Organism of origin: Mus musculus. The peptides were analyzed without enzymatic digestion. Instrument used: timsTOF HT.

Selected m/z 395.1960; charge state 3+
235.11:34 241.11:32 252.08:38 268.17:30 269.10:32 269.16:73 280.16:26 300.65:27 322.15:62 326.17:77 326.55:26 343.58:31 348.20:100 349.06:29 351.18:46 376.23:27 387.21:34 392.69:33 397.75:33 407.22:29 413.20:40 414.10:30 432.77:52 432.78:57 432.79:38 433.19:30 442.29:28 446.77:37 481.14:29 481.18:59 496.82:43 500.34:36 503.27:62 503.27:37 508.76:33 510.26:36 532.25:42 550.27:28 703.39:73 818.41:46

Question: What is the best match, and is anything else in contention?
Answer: MHPDLSPHLH
Reliability: 0.99

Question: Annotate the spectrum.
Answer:
y2 269.16
y4 503.27
y6 703.39
y7 818.41
b2 269.10
b4 481.18
a2 241.11
int(SPH) 322.15
int(PDL) 326.17
int(PDLS) 413.20
int(PDLSP) 510.26

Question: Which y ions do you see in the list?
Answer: y2, y4, y6 and y7.

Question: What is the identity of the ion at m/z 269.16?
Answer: That's y2 at m/z 269.16, in other words the last 2 residues (LH), charge 1+.

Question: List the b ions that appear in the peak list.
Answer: b2 and b4.